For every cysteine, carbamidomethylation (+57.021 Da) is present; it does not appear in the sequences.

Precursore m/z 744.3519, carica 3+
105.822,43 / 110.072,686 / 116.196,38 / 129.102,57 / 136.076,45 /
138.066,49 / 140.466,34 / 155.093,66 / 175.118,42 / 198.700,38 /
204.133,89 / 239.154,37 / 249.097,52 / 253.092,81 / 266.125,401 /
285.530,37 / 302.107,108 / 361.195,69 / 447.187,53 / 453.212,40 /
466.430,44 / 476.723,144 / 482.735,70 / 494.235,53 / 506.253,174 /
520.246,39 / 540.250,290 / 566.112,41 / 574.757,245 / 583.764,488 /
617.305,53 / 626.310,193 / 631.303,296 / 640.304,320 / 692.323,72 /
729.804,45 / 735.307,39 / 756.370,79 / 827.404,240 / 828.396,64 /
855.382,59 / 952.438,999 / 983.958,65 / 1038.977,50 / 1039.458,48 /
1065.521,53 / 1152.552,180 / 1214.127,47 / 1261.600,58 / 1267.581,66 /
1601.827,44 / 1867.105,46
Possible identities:
1. HQIDYVAHDSLPYADSSGAGK - almost certain, 99%
Molecular formula: C97H143N27O34; Cleavages seen: 12 of 20; From protein: Choline-phosphate cytidylyltransferase 1 (CCT1, Q9ZV56); Protein's organism: Arabidopsis thaliana; Observed mass: 2230.034 Da
Peak labels: 204.133 is y2 +GK | 506.253 is y6 | 692.323 is y8 +AD | 855.382 is y9 +Y | 952.438 is y10 +P | 476.723 is y10(2+) | 1065.521 is y11 +L | 1152.552 is y12 +S | 1267.581 is y13 +D | 266.125 is b2 +HQ | 494.235 is b4 +ID | 756.370 is b6 +YV | 827.404 is b7 +A | 482.735 is b8(2+) +H | 540.250 is b9(2+) +D | 583.764 is b10(2+) +S | 640.304 is b11(2+) +L | 129.102 is y1-18 | 1038.977 is y20-17(2+) | 249.097 is b2-17 | 361.195 is b3-18 | 574.757 is b10-18(2+) | 1261.600 is b11-18 | 631.303 is b11-18(2+) | 253.092 is HD internal | 447.187 is PYAD internal | 453.212 is HDSL internal | 110.072 is imm. H | 136.076 is imm. Y

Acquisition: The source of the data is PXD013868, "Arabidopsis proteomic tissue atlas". Derived from Arabidopsis thaliana. Conditions of this sample: strain: Columbia-0; genotype: wild type. Protein digestion was performed with trypsin. Instrument: Q Exactive HF, HCD.